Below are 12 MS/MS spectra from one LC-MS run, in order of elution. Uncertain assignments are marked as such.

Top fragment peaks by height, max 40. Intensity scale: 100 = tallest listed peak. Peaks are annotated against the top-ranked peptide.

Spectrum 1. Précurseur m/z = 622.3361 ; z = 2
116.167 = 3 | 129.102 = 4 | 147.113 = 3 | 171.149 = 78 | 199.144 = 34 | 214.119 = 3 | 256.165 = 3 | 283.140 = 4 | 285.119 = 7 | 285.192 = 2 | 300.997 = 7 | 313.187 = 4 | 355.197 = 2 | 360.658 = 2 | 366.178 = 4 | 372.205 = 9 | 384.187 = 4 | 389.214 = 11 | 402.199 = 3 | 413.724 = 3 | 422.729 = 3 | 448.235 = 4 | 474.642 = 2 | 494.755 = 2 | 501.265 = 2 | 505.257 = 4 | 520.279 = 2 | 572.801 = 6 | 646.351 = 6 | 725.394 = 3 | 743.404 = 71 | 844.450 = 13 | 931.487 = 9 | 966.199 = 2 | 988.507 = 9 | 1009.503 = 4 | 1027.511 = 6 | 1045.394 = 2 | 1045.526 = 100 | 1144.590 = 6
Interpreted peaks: y1-H2O at 129.10; y1 at 147.11; a2 at 171.15; b2 at 199.14; internal-VGG at 214.12; b3 at 256.17; a4 at 285.19; b4 at 313.19; internal-PGK(lac) at 355.20; y7^2 at 372.21; y4 at 389.21; y8-H2O^2 at 413.72; y8^2 at 422.73; y10^2 at 494.76; b6 at 501.27; y12^2 at 572.80; y6 at 646.35; y7 at 743.40; y8 at 844.45; y9 at 931.49; y10 at 988.51; y11-H2O at 1027.51; y11 at 1045.53; y12 at 1144.59
Likeliest peptide: VVGGSTPGK(lac)GGQK - high

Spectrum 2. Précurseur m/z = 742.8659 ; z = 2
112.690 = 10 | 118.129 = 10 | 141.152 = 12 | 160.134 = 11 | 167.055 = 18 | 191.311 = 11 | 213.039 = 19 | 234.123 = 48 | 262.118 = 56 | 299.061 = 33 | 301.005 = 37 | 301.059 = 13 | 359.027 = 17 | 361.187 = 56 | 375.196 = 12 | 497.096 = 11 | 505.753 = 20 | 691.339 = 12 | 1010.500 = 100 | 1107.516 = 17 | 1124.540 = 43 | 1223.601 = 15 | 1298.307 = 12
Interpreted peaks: a2 at 234.12; b2 at 262.12; b3 at 361.19; y3 at 375.20; y8^2 at 505.75; y8 at 1010.50; y9-NH3 at 1107.52; y9 at 1124.54; y10 at 1223.60
Likeliest peptide: NFVNPK(lac)NSHNNK - low

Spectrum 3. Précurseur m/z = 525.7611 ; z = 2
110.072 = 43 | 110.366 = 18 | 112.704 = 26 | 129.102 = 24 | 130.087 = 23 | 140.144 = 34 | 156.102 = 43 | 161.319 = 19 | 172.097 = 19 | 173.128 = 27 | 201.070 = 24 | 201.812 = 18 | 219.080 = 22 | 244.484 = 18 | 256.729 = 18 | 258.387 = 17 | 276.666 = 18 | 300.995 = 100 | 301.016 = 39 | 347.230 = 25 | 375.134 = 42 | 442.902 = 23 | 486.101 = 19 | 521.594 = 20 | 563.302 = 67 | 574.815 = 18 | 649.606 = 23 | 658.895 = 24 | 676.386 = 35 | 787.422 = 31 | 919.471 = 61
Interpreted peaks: y1-H2O at 129.10; y1-NH3 at 130.09; a2 at 219.08; y2 at 347.23; b3 at 375.13; y4 at 563.30; y5 at 676.39; y6-NH3 at 787.42; y7 at 919.47
Likeliest peptide: MDQISEK(lac)K - high

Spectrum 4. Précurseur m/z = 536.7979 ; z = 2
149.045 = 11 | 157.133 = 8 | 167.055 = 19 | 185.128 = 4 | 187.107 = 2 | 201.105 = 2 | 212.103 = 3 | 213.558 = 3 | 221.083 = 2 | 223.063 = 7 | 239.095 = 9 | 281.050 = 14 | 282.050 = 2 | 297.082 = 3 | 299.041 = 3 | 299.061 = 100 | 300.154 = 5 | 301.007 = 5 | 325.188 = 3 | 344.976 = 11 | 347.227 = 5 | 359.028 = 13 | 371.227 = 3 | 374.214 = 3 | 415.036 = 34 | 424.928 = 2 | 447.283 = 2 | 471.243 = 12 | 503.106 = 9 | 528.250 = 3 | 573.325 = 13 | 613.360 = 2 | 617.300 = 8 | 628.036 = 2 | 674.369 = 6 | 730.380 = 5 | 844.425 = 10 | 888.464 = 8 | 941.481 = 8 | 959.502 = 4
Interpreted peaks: a2 at 157.13; b2 at 185.13; b3 at 300.15; y2 at 347.23; y4 at 573.33; y5 at 674.37; y7 at 888.46; y8 at 959.50
Likeliest peptide: LADVTPEK(lac)K - high

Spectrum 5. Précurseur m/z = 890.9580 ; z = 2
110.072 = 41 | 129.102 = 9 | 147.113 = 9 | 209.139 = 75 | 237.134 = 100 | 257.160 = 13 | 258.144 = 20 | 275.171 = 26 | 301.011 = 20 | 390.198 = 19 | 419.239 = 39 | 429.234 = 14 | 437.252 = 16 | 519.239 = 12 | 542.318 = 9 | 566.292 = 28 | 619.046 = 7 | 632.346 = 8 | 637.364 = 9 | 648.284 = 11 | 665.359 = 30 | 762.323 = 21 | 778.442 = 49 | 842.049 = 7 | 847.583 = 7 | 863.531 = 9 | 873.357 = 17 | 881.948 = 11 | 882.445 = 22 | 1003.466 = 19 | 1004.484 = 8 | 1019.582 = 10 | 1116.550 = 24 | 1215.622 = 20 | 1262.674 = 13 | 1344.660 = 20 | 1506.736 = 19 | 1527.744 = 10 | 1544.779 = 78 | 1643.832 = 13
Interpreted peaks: immonium H at 110.07; y1-H2O at 129.10; y1 at 147.11; a2 at 209.14; b2 at 237.13; y2-H2O at 257.16; y2-NH3 at 258.14; y2 at 275.17; y3 at 390.20; b3-H2O at 419.24; internal-VK(lac)E at 429.23; b3 at 437.25; y4 at 519.24; internal-K(lac)EVL at 542.32; b4 at 566.29; a5 at 637.36; y5 at 648.28; b5 at 665.36; y6 at 762.32; b6 at 778.44; y7-NH3 at 873.36; precursor-H2O^2 at 881.95; precursor-NH3^2 at 882.45; y8 at 1003.47; b8 at 1019.58; y9 at 1116.55; y10 at 1215.62; b10 at 1262.67; y11 at 1344.66; b12 at 1506.74; y12-NH3 at 1527.74; y12 at 1544.78; y13 at 1643.83
Likeliest peptide: HVK(lac)EVLIQNEEDQK - high

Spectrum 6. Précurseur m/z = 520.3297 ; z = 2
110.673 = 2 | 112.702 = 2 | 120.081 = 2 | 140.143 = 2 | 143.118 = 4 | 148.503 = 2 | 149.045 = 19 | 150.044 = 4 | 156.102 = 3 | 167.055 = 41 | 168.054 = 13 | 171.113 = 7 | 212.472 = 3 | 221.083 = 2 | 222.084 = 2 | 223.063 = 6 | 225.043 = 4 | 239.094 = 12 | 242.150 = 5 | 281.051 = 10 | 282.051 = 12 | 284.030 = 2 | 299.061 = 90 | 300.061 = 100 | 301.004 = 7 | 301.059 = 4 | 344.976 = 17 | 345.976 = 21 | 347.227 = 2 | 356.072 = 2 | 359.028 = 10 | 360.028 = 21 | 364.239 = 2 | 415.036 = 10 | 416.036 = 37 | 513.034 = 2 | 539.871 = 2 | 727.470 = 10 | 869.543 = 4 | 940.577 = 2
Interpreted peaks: a2 at 143.12; b2 at 171.11; b3 at 242.15; y2 at 347.23; y6^2 at 364.24; y6 at 727.47; y8 at 869.54; y9 at 940.58
Likeliest peptide: VAAAPLAVK(lac)K - very low; or VAAAPLAVKK(lac) - very low
Same sequence; the site is what is uncertain.

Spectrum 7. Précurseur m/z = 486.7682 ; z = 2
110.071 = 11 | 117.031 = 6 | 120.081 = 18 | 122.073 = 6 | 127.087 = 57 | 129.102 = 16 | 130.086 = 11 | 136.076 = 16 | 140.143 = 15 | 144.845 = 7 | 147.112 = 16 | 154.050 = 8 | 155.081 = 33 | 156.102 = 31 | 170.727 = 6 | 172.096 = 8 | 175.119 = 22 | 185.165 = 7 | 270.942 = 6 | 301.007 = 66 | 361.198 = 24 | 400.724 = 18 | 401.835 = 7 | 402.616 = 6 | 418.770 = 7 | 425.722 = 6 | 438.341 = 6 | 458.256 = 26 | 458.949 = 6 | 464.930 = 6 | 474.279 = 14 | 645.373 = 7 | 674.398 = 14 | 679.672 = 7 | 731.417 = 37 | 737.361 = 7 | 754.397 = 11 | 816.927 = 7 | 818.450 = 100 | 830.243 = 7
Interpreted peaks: a2 at 127.09; b2 at 155.08; y1 at 175.12; y2 at 361.20; y6-H2O^2 at 400.72; y7^2 at 458.26; y3 at 474.28; y4 at 674.40; y5 at 731.42; y6 at 818.45
Likeliest peptide: GPSGK(lac)LWR - high

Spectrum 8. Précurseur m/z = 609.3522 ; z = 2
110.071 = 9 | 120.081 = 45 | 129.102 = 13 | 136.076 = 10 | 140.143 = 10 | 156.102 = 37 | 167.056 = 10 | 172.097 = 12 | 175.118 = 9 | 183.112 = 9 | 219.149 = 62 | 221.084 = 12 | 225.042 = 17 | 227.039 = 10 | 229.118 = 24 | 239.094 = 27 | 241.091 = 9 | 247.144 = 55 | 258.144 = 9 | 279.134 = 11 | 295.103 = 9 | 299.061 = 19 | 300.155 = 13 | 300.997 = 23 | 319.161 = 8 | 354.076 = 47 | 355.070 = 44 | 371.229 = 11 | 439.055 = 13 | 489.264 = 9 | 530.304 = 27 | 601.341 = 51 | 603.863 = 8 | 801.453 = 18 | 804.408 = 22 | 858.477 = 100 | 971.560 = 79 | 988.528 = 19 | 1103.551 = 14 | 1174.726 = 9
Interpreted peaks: immonium F at 120.08; y1 at 175.12; a2 at 219.15; b2 at 247.14; internal-GK(lac) at 258.14; internal-IGK(lac) at 371.23; y5 at 530.30; y6 at 601.34; y7 at 801.45; y8 at 858.48; y9 at 971.56
Likeliest peptide: FVIGK(lac)AGANIR - high

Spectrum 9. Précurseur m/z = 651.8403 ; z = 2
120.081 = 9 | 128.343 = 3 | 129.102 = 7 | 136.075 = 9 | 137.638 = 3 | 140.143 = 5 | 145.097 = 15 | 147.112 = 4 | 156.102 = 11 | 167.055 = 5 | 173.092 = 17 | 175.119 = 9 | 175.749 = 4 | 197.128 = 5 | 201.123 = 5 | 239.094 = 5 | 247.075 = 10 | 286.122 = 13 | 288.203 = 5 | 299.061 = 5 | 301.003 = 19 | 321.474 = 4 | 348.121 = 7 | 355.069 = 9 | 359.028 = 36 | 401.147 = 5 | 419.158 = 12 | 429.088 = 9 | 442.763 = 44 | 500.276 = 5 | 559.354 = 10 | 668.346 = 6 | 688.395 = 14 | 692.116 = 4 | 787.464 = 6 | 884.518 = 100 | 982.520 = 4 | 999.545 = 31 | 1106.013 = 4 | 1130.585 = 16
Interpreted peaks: a2 at 145.10; b2 at 173.09; y1 at 175.12; internal-PV at 197.13; internal-MD at 247.08; b3-H2O at 286.12; y2 at 288.20; internal-TMD at 348.12; b4-H2O at 401.15; b4 at 419.16; y7^2 at 442.76; y8^2 at 500.28; y4 at 559.35; y5 at 688.40; y6 at 787.46; y7 at 884.52; y8-NH3 at 982.52; y8 at 999.55; y9 at 1130.59
Likeliest peptide: ATMDPVEK(lac)ALR - high

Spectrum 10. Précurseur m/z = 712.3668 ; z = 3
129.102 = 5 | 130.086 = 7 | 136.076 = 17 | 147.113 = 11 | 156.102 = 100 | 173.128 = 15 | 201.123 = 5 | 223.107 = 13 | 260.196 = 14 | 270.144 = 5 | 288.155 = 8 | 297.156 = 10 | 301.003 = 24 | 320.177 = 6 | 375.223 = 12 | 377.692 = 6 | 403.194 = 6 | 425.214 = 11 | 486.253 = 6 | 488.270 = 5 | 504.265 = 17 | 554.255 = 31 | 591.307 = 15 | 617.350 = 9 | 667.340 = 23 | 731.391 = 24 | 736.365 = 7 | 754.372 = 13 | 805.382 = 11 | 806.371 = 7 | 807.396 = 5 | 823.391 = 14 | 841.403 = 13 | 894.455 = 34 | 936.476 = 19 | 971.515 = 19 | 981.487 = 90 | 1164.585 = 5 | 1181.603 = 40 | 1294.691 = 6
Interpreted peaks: y1-H2O at 129.10; y1-NH3 at 130.09; immonium Y at 136.08; y1 at 147.11; internal-IS-CO at 173.13; internal-IS at 201.12; y2 at 260.20; internal-K(lac)S-H2O at 270.14; internal-K(lac)S at 288.16; b3 at 297.16; y3 at 375.22; b4 at 425.21; y4-H2O at 486.25; internal-SSIK(lac) at 488.27; y4 at 504.27; b5 at 554.26; y9^2 at 591.31; y5 at 617.35; b6 at 667.34; y6 at 731.39; b7-H2O at 736.37; b7 at 754.37; b8-H2O at 823.39; b8 at 841.40; y7 at 894.46; b9-H2O at 936.48; y8 at 981.49; y9-NH3 at 1164.59; y9 at 1181.60; y10 at 1294.69
Likeliest peptide: PAQQEISSIK(lac)SYNIEDLK - high

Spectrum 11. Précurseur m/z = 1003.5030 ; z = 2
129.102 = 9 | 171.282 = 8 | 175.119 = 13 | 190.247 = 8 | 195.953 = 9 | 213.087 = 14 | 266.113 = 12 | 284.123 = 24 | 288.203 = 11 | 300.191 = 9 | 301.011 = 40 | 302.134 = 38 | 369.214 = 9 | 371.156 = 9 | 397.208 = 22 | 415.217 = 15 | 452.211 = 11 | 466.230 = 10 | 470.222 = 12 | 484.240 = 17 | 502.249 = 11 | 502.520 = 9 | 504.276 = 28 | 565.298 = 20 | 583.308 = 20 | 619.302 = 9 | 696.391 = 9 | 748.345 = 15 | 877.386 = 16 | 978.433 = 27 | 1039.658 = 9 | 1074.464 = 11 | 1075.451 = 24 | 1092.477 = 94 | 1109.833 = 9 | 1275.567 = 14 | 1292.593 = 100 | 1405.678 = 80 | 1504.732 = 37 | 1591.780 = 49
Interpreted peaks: y1 at 175.12; b2-H2O at 213.09; b3-H2O at 284.12; y2 at 288.20; internal-LSV at 300.19; b3 at 302.13; b4-H2O at 397.21; b4 at 415.22; b5-H2O at 484.24; b5 at 502.25; y4 at 504.28; b6-H2O at 583.31; y5 at 619.30; b7-H2O at 696.39; y6 at 748.35; y7 at 877.39; y8 at 978.43; y9-H2O at 1074.46; y9-NH3 at 1075.45; y9 at 1092.48; y10-NH3 at 1275.57; y10 at 1292.59; y11 at 1405.68; y12 at 1504.73; y13 at 1591.78
Likeliest peptide: ETALSVLK(lac)NTEEDSEIR - high

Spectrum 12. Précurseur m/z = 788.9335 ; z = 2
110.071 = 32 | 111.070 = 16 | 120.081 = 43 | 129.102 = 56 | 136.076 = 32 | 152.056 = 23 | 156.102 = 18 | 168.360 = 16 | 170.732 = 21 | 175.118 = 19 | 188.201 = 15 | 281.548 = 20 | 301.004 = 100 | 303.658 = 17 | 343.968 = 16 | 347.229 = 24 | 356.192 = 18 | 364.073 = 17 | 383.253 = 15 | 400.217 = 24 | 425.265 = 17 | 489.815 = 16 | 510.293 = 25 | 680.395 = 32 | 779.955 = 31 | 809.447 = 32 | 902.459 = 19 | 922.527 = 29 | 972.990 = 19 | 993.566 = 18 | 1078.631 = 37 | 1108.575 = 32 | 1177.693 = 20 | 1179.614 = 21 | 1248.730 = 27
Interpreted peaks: y1-H2O at 129.10; immonium Y at 136.08; y2 at 347.23; internal-GLNA at 356.19; y3 at 510.29; y5 at 680.40; y6 at 809.45; y7 at 922.53; y8 at 993.57; y9 at 1108.58; y10 at 1179.61
Likeliest peptide: LGLNADAIEGLYK(lac)K - high

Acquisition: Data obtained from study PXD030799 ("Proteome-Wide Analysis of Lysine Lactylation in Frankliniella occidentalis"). The sample was obtained from Frankliniella sp. BIOUG14947-G11. Proteins were cut into peptides with trypsin. Spectra from Q Exactive HF, fragmentation method HCD.